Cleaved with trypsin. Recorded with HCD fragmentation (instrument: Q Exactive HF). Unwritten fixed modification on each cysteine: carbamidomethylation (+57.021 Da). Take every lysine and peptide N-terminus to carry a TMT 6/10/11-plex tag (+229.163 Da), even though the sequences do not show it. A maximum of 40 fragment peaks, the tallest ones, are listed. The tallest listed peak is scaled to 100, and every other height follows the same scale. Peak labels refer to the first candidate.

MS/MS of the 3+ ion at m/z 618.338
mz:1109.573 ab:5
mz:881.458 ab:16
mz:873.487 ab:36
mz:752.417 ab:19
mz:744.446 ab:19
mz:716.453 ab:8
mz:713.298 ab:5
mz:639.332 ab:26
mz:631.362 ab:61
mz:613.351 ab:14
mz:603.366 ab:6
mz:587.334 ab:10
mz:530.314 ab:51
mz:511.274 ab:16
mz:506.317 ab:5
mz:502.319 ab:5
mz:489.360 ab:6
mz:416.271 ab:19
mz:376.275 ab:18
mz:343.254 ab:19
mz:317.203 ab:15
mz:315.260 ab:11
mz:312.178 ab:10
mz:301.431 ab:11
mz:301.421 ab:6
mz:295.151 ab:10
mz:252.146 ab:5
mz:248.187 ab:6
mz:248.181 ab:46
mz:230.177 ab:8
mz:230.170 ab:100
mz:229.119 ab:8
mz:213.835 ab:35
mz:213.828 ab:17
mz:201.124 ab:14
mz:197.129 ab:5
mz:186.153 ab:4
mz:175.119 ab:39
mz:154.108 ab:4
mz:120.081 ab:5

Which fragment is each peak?
175.119 -> y1, 201.124 -> int(EV-CO), 229.119 -> int(EV), 230.170 -> tag ion, 295.151 -> y2-NH3, 312.178 -> y2, 317.203 -> b1, 416.271 -> b2, 502.319 -> a3, 511.274 -> y4, 530.314 -> b3, 603.366 -> a4, 613.351 -> b4-H2O, 631.362 -> b4, 639.332 -> y5, 716.453 -> a5, 744.446 -> b5, 752.417 -> y6, 873.487 -> b6, 881.458 -> y7, 1109.573 -> y9

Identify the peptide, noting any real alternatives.
  SVNTLEVELQAQHR (confidence 90%)